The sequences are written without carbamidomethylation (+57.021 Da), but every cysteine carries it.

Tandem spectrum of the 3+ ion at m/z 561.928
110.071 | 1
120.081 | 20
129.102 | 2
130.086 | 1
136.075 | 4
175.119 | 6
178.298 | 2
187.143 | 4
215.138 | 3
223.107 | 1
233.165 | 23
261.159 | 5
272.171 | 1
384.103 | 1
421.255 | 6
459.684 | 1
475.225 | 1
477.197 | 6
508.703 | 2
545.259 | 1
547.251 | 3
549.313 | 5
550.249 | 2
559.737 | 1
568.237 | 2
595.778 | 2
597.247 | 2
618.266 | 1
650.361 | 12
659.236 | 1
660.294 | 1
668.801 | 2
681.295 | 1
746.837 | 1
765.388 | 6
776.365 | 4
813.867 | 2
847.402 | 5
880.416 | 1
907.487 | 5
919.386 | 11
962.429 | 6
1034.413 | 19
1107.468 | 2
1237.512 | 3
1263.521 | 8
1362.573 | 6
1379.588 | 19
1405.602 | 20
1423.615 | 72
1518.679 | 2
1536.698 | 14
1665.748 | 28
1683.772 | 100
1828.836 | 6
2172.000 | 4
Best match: FISVGYVDDTQFVR and a calcium ion in place of two protons (+37.947 Da), position not fixed by the fragments (fairly confident, 90%)
Measured neutral mass: 1682.762 Da
Marked peaks:
120.081: immonium F
136.075: immonium Y
175.119: y1
233.165: a2
261.159: b2
421.255: y3
459.684: y7²⁺
549.313: y4
650.361: y5
668.801: y11²⁺
765.388: y6
919.386: b8
1034.413: b9
1237.512: y10
1263.521: b11
1405.602: y12-H2O
1423.615: y12
1518.679: y13-H2O
1536.698: y13
1683.772: parent

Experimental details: Taxonomy: Homo sapiens. Sample conditions: strain: Jurkat T cells with Raji B cells; material: cell lysate; extract: Strep-Tactin affinity purification of PD-1 complexes. The digesting enzyme was trypsin. Instrument used: Orbitrap Fusion Lumos. Peaks come from MaxQuant's processed lists, in which most multiply charged fragments are given as 1+.